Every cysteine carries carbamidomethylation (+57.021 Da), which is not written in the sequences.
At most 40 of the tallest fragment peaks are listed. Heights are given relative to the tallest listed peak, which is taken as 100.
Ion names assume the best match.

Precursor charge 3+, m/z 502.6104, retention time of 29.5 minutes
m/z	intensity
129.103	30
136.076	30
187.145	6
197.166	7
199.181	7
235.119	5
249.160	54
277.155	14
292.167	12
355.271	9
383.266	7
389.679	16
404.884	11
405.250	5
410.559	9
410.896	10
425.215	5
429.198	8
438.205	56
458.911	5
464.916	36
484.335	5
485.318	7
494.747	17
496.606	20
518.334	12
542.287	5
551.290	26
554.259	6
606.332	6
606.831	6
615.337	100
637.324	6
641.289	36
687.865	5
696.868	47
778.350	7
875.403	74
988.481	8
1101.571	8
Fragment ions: imm(Y) = 136.076; PH internal = 235.119; a(2) = 249.160; b(2) = 277.155; YK internal = 292.167; KLL internal = 355.271; y(6)++ = 389.679; b(3) = 405.250; y(10)+++ = 410.559; y(10)+++ iso1 = 410.896; y(3) = 425.215; y(7)-H2O++ = 429.198; y(7)++ = 438.205; y(11)+++ = 464.916; y(8)++ = 494.747; prec-H2O+++ = 496.606; b(4) = 518.334; y(9)-H2O++ = 542.287; y(9)++ = 551.290; y(4) = 554.259; y(10)-H2O++ = 606.332; y(10)-H2O++ iso1 = 606.831; y(10)++ = 615.337; y(5) = 641.289; y(11)-H2O++ = 687.865; y(11)++ = 696.868; y(6) = 778.350; y(7) = 875.403; y(8) = 988.481; y(9) = 1101.571
Rank 1: LYKLLPHSEYSR (very strong)
PTMs: none
Molecular formula: C70H108N18O19
Calculated monoisotopic mass: 1504.8038 Da
Explained intensity: 88%
Source protein: WD repeat-containing protein 20 (WDR20, Q8TBZ3)
Taxon: Homo sapiens
Precursor neutral mass: 1504.809 Da
Residues whose order the peaks leave open: Y10-R12

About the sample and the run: The origin of the sample is Homo sapiens. These are HCD spectra.